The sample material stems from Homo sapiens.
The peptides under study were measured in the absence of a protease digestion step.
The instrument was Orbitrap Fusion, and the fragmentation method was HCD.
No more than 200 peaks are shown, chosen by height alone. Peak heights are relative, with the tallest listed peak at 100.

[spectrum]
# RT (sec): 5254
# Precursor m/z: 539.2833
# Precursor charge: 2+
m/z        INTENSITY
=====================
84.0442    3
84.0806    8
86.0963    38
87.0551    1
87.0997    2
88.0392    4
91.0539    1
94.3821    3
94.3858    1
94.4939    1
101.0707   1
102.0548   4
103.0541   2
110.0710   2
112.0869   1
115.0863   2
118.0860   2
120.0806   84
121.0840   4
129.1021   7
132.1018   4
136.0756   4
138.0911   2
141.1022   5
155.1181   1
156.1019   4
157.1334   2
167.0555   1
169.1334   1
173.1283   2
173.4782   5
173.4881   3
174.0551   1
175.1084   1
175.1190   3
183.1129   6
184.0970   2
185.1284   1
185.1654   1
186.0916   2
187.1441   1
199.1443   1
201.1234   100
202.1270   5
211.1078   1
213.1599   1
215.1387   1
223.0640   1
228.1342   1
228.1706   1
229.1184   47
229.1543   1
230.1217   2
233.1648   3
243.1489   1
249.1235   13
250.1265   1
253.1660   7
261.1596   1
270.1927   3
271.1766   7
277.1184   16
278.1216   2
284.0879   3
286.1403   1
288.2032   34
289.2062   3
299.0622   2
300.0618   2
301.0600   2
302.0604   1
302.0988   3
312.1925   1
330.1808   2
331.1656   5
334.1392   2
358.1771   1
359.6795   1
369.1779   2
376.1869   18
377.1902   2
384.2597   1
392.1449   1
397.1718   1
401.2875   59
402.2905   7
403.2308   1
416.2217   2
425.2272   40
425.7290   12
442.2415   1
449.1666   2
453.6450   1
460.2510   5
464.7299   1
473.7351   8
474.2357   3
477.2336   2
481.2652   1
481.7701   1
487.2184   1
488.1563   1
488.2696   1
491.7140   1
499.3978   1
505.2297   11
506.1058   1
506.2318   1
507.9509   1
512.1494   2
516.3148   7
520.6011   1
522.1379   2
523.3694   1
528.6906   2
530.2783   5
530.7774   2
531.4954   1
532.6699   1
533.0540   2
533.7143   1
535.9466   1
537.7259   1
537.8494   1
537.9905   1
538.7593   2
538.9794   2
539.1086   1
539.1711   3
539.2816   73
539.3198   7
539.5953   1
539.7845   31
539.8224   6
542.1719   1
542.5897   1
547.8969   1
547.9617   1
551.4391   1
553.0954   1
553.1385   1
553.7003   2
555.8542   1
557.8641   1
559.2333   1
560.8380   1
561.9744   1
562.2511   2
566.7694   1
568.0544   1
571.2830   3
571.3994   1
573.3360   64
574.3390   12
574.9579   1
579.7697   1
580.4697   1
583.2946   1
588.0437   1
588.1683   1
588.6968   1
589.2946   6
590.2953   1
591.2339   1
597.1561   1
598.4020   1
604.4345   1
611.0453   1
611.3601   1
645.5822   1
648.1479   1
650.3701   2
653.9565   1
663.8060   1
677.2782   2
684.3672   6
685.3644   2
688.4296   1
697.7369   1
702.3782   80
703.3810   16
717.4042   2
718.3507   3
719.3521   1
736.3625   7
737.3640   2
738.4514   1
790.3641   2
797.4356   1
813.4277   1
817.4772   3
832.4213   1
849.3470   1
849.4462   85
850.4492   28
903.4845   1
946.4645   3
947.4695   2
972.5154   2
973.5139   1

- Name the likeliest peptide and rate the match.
  DLFEGDIRL (0.99)

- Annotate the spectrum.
  - imm(E-H2O), 84.0442
- imm(L/I), 86.0963
- imm(L/I) M+1, 87.0997
- a1+, 88.0392
- imm(E), 102.0548
- imm(R-NH3), 112.0869
- imm(F), 120.0806
- imm(F) M+1, 121.0840
- y1+, 132.1018
- a2+, 201.1234
- a2+ M+1, 202.1270
- b2-H2O+, 211.1078
- b2+, 229.1184
- b2+ M+1, 230.1217
- internal LF-CO, 233.1648
- internal FE-CO, 249.1235
- internal FE-CO M+1, 250.1265
- internal LF, 261.1596
- y2-H2O+, 270.1927
- y2-NH3+, 271.1766
- internal FE, 277.1184
- internal FE M+1, 278.1216
- internal EGD-H2O, 284.0879
- internal GDI, 286.1403
- y2+, 288.2032
- y2+ M+1, 289.2062
- internal EGD, 302.0988
- internal FEG, 334.1392
- b3-H2O+, 358.1771
- b3+, 376.1869
- b3+ M+1, 377.1902
- y3-NH3+, 384.2597
- y3+, 401.2875
- y3+ M+1, 402.2905
- y7-H2O++, 416.2217
- y7++, 425.2272
- y7++ M+1, 425.7290
- internal GDIR, 442.2415
- internal FEGD, 449.1666
- b8-H2O++, 464.7299
- b8++, 473.7351
- b8++ M+1, 474.2357
- a4+, 477.2336
- b4-H2O+, 487.2184
- b4+, 505.2297
- b4+ M+1, 506.2318
- y4+, 516.3148
- p-H2O++, 530.2783
- p-H2O++ M+1, 530.7774
- p++, 539.2816
- p++ M+1, 539.7845
- b5+, 562.2511
- y5+, 573.3360
- y5+ M+1, 574.3390
- b6+, 677.2782
- y6-H2O+, 684.3672
- y6-H2O+ M+1, 685.3644
- y6+, 702.3782
- y6+ M+1, 703.3810
- b7+, 790.3641
- y7-NH3+, 832.4213
- y7+, 849.4462
- y7+ M+1, 850.4492
- b8+, 946.4645
- b8+ M+1, 947.4695

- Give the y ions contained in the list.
  y1, y2, y3, y4, y5, y6 and y7.

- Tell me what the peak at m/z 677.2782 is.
  Identity of m/z 677.2782: b6+ - the first 6 residues (DLFEGD), charge 1+.

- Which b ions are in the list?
  b2, b3, b4, b5, b6, b7 and b8.

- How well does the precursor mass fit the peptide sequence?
  The calculated m/z comes out at 539.2824, for an error of +1.7 ppm.